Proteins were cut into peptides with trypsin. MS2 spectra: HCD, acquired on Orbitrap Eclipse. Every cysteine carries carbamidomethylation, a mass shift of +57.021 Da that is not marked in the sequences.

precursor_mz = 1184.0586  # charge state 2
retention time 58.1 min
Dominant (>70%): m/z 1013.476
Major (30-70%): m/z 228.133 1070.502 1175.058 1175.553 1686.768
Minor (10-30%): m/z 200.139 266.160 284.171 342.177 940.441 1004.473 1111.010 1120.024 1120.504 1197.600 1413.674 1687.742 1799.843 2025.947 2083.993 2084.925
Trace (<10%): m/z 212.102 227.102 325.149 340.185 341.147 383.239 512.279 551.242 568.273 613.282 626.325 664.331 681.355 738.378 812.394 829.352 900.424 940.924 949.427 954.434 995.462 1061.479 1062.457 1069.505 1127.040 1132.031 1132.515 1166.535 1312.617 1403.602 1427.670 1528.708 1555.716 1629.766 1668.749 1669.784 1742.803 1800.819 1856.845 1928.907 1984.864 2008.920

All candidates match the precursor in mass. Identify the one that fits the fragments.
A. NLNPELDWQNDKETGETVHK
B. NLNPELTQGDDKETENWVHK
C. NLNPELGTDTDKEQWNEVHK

The answer is C. Matches among the b and y ions: 17 for A, 19 for B and 28 for C.

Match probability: 99%
Peak assignments: 284.171 y2, 383.239 y3, 512.279 y4, 626.325 y5, 812.394 y6, 1069.505 y8, 1197.600 y9, 1312.617 y10, 1413.674 y11, 1528.708 y12, 1629.766 y13, 1686.768 y14, 1799.843 y15, 900.424 y15++, 1928.907 y16, 2025.947 y17, 1013.476 y17++, 1070.502 y18++, 1127.040 y19++, 228.133 b2, 342.177 b3, 568.273 b5, 681.355 b6, 738.378 b7, 1427.670 b13, 1555.716 b14, 1984.864 b17, 1111.010 b19++, 266.160 y2-H2O, 1668.749 y14-H2O, 2008.920 y17-NH3, 1004.473 y17-H2O++, 1061.479 y18-H2O++, 325.149 b3-NH3, 551.242 b5-NH3, 664.331 b6-NH3, 200.139 a2, 1175.058 precursor-H2O++, 1175.553 precursor-NH3++, 212.102 int NP, 227.102 int PE, 340.185 int PEL, 341.147 int NPE, 613.282 int PELGTD